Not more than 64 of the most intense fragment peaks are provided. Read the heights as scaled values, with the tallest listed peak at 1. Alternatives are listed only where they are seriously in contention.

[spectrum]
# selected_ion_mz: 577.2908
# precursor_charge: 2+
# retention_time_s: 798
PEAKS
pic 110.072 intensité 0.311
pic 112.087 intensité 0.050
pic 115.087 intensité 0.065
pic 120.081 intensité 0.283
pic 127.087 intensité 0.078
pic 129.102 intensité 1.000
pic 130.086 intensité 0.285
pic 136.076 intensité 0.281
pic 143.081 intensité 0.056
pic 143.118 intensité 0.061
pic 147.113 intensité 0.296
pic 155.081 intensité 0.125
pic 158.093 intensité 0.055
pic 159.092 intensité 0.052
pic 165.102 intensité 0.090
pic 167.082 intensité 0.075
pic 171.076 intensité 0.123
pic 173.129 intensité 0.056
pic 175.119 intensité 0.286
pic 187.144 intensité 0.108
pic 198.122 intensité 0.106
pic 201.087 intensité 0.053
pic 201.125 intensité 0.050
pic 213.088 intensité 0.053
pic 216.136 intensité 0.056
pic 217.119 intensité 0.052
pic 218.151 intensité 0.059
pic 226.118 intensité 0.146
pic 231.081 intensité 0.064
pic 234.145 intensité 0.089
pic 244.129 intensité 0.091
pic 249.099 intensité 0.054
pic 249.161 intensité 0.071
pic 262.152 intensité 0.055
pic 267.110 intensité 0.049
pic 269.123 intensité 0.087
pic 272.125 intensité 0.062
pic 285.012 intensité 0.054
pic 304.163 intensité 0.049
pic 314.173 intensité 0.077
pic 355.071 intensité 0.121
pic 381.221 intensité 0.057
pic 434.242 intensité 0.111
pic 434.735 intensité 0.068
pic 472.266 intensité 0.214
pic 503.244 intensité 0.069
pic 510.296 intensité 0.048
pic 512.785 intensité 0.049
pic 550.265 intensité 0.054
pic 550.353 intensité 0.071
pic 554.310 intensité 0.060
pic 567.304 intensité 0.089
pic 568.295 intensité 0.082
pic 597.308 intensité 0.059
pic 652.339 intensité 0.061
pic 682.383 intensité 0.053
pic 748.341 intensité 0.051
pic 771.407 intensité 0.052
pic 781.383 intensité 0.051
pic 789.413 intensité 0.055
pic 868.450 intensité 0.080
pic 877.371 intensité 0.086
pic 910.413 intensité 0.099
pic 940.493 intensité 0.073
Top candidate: AAEVESPPEPK
Assignment confidence: 98%
Modifications: none
Calculated mass: 1152.5663 Da
Precursor error: +0.7 ppm
Share of listed intensity explained: 31%
Cleavages seen: 6 of 10
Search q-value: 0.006
From protein: Nuclear pore complex-interacting protein family member B2 (NPIPB2, A6NJ64)
Measured neutral mass: 1152.567 Da
Residues whose order the peaks leave open: V4-S6
Interpreted peaks: [(115.087, "a2"), (129.102, "y1-H2O"), (130.086, "y1-NH3"), (143.081, "b2"), (147.113, "y1"), (244.129, "a3"), (272.125, "b3"), (567.304, "y5"), (568.295, "parent-H2O++"), (781.383, "b8"), (910.413, "b9")]

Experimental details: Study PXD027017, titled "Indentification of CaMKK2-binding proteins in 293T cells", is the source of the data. In terms of species, the sample is from Homo sapiens. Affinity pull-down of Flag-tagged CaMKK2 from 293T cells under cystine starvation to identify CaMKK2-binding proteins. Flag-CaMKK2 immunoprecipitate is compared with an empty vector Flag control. Cleaved with trypsin. Peptides were fragmented with HCD and the spectra were recorded on Q Exactive.